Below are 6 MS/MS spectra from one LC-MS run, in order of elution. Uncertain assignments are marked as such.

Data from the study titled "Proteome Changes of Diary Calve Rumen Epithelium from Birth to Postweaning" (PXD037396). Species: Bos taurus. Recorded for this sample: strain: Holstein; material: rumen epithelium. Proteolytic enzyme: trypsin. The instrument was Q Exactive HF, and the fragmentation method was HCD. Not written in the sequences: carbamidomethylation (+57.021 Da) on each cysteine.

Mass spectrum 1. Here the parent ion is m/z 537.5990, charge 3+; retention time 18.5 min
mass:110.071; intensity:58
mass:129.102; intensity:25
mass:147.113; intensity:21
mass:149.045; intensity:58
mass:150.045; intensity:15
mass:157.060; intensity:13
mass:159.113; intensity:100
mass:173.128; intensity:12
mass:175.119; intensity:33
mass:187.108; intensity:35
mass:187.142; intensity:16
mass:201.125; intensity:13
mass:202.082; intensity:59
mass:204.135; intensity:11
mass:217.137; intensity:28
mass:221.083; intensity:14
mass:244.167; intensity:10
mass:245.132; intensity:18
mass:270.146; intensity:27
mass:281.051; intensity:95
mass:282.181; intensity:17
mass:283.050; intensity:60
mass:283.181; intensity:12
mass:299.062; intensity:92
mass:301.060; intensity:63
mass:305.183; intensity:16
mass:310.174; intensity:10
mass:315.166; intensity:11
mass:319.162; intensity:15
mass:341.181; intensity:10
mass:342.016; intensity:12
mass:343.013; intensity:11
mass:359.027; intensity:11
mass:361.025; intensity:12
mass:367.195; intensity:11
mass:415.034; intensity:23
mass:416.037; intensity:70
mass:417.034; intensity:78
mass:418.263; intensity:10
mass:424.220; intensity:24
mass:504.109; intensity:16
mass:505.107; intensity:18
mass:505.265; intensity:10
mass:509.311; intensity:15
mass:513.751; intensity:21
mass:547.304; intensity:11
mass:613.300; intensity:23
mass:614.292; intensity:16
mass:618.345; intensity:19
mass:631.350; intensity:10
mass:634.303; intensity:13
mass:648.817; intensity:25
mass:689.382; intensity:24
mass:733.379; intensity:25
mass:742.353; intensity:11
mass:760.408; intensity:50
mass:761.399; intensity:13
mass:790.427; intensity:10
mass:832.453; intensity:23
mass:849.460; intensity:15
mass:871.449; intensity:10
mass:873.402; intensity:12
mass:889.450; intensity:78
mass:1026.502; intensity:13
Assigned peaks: y1 at 175.119, y5 at 631.350, y8 at 1026.502, y8²⁺ at 513.751, y11²⁺ at 613.300, y12²⁺ at 648.817, b2 at 202.082, b3 at 315.166, Imm-H at 110.071
Possible sequences:
1) SNLAGAAHEELQQSR - 95%

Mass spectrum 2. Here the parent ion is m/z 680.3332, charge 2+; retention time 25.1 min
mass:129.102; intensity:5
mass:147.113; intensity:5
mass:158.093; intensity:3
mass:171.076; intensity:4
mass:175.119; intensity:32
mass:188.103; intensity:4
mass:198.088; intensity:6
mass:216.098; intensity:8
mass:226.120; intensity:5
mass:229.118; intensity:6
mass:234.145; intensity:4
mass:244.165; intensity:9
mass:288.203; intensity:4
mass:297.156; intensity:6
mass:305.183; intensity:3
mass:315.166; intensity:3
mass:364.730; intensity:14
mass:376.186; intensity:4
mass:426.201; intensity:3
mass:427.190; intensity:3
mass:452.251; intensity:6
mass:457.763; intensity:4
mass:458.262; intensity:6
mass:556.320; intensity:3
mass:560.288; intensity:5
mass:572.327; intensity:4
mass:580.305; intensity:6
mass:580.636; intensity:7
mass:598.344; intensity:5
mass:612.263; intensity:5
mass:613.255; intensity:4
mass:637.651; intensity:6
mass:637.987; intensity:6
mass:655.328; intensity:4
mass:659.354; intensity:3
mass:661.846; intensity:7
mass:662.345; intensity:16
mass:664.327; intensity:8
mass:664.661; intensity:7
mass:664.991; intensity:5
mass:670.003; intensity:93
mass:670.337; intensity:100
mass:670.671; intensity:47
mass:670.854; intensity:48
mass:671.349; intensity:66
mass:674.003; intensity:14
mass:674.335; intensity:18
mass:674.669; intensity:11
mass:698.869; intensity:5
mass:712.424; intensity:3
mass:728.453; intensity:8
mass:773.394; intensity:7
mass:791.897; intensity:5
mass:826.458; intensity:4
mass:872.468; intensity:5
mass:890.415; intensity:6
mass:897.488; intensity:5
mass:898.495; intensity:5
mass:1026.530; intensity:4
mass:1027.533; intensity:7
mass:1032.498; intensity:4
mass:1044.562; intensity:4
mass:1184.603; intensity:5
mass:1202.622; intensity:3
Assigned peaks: no assignments
Possible sequences: unassigned

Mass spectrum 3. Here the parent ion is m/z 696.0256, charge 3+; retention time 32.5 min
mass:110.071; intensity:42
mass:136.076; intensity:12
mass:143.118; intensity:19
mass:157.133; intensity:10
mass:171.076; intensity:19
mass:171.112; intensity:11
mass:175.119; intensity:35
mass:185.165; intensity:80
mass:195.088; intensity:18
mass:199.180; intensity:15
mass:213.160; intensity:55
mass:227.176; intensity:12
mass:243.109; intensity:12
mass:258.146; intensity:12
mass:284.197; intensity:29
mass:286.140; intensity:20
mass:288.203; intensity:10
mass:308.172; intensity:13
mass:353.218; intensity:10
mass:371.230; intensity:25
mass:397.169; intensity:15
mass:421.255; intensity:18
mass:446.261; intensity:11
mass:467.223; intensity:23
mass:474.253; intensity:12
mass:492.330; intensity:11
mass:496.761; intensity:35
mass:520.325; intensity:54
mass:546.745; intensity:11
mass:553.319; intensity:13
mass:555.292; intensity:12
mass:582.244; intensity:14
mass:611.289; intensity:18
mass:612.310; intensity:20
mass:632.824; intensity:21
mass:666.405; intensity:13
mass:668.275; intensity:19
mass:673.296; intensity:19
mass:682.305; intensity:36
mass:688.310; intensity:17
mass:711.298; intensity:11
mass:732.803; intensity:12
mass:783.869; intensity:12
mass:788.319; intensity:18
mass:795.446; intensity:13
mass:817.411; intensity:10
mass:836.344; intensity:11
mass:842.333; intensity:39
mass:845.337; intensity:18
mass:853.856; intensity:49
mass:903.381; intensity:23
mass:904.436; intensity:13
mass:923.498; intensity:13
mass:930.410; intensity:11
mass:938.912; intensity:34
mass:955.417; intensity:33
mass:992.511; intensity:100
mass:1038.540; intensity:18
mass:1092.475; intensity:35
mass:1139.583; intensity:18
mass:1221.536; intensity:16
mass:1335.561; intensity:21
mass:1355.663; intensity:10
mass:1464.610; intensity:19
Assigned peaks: y1 at 175.119, y2 at 288.203, y4 at 553.319, y5 at 666.405, y6 at 795.446, y7 at 923.498, y8 at 1038.540, y9 at 1139.583, y11 at 1355.663, b2 at 195.088, b3 at 308.172, b4 at 421.255, b5 at 520.325, b9²⁺ at 474.253, y10-NH3²⁺ at 612.310, a5 at 492.330, internal GLL at 284.197, Imm-H at 110.071
Possible sequences:
1) HGLLVPNN[+0.9840]TTDQELQHIR - 75%
2) HGLLVPN[+0.9840]NTTDQELQHIR - 20%
The site of the modification is ambiguous.

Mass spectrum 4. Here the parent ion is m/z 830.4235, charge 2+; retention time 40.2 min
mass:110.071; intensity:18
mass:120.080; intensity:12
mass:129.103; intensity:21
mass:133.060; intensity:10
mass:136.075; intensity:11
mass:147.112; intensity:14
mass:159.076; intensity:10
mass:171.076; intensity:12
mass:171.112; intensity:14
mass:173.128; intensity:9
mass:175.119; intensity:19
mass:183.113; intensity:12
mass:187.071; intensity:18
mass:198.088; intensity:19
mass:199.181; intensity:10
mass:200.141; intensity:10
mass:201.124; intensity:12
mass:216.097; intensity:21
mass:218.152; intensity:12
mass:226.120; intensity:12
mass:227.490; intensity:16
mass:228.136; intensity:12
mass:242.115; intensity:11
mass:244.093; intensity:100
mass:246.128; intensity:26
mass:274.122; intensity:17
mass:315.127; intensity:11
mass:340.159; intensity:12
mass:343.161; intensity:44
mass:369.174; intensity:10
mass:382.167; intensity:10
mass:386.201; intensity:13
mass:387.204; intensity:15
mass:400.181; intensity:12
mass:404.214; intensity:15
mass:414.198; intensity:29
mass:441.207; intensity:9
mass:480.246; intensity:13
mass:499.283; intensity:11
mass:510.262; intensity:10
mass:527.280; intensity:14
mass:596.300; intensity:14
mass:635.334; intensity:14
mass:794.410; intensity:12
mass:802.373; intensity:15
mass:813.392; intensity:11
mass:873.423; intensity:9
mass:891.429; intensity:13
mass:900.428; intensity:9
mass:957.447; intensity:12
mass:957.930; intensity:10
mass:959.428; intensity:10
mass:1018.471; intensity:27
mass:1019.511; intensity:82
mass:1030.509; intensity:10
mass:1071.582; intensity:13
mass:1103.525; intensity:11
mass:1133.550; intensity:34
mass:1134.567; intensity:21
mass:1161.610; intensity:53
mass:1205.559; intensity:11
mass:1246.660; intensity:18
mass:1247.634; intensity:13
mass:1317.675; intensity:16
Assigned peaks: y1 at 147.112, y2 at 218.152, y4 at 480.246, y7 at 794.410, y9 at 1019.511, y9²⁺ at 510.262, y10 at 1133.550, y11 at 1246.660, y12 at 1317.675, b2 at 244.093, b3 at 343.161, b4 at 414.198, b5 at 527.280, y1-H2O at 129.103, y2-H2O at 200.141, y2-NH3 at 201.124, a2 at 216.097, a4 at 386.201, a5 at 499.283, internal NPQ at 340.159, internal PQNT at 441.207, Imm-F at 120.080
Possible sequences:
1) N[+0.9840]QVALNPQNTVFDAK - 85%
2) NQ[+0.9840]VALNPQNTVFDAK - 10%
The site of the modification is ambiguous.

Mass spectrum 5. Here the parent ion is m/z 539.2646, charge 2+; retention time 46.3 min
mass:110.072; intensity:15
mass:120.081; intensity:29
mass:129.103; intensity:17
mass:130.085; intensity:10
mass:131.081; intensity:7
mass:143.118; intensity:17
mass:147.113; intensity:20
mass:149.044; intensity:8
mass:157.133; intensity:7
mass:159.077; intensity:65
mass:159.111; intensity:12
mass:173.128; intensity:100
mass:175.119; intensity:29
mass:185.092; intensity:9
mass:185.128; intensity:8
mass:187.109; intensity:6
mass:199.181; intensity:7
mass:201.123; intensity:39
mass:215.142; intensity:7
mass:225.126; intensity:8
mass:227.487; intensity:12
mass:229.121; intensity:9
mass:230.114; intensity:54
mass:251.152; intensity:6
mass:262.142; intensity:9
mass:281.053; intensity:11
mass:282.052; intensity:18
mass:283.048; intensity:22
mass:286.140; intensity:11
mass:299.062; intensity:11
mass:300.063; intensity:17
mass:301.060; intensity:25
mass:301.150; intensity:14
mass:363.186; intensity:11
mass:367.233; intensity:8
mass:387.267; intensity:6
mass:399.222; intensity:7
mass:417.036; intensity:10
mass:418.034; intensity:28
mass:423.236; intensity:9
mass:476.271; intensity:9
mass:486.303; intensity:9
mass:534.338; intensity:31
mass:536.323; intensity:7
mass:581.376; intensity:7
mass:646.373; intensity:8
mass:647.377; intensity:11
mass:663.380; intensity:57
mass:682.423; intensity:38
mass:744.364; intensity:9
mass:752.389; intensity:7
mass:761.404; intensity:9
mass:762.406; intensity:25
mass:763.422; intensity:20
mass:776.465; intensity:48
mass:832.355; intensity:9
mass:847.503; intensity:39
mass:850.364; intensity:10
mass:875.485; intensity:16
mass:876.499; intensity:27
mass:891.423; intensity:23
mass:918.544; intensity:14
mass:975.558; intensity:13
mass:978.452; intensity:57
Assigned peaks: y1 at 147.113, y2 at 262.142, y6 at 744.364, y7 at 891.423, y8 at 978.452, b2 at 187.109, y1-H2O at 129.103, y1-NH3 at 130.085, a2 at 159.111, Imm-F at 120.081
Possible sequences:
1) VSFELFADK + a sodium ion in place of a proton (+21.982 Da) (site open) - 40%

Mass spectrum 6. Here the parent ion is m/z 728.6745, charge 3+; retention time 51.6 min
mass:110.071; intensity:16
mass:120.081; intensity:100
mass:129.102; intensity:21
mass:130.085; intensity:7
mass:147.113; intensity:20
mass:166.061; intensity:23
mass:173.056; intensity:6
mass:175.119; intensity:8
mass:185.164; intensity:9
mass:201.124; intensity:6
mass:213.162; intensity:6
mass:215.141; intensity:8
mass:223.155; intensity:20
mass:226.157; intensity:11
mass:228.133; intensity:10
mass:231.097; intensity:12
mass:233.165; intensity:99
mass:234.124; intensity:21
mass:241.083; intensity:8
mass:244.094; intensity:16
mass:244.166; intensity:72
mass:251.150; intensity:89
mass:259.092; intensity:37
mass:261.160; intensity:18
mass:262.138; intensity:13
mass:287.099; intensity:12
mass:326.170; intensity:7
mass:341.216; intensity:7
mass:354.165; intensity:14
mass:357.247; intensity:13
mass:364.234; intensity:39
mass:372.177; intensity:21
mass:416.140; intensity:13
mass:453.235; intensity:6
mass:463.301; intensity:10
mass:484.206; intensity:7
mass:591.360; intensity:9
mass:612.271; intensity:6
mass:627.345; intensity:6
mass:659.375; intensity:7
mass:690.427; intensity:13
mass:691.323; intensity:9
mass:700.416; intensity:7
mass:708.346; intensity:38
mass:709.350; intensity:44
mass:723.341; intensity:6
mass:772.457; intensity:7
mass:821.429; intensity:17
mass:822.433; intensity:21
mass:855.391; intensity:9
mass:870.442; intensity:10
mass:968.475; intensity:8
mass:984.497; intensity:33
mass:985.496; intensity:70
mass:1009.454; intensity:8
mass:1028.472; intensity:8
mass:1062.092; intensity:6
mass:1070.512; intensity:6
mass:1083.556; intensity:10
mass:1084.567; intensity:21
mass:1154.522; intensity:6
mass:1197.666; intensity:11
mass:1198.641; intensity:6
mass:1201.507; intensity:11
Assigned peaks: y1 at 147.113, y2 at 262.138, y6 at 691.323, y10 at 1201.507, y18²⁺ at 1028.472, b6 at 627.345, b8 at 870.442, b15²⁺ at 855.391, y1-H2O at 129.102, y1-NH3 at 130.085
Possible sequences:
1) KNEAAINEIMEDLDTNVDK + a sodium ion in place of a proton (+21.982 Da) (site open) - 40%